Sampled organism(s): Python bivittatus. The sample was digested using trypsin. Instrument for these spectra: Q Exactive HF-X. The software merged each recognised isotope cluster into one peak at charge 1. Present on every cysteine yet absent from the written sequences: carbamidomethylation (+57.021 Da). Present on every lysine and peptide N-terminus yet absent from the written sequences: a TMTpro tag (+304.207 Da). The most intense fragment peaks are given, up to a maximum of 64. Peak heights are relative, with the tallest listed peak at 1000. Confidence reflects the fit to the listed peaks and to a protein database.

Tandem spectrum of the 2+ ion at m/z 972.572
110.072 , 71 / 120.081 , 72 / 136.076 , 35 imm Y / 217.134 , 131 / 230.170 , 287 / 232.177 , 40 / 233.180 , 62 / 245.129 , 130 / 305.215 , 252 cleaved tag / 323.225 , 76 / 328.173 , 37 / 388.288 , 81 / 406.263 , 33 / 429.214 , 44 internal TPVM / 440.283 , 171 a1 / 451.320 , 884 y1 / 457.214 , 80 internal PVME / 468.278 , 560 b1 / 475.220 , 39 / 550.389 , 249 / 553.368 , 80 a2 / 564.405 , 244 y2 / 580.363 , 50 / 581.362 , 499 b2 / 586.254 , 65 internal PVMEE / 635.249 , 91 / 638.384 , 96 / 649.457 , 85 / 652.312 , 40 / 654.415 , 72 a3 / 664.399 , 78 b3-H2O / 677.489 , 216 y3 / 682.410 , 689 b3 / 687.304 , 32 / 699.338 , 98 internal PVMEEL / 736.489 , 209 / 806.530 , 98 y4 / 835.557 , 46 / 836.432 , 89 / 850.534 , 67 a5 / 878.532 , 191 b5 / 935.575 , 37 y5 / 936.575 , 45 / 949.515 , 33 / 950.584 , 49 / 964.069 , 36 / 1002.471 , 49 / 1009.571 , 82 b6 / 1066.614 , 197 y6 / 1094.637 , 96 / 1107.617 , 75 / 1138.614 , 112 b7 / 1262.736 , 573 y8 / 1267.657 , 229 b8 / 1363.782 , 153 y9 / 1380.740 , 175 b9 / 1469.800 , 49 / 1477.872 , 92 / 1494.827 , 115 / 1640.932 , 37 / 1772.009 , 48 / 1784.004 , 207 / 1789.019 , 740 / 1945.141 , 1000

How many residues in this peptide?
Peptide length = 11 residues.

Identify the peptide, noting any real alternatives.
YLTPVMEELLK
Confidence: 99%

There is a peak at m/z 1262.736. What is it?
For m/z 1262.736, the assignment is y8: the last 8 residues (PVMEELLK), charge 1+.

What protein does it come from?
Exocyst complex component 3 (EXOC3, A0A9F2QWU0), residues 391 to 401.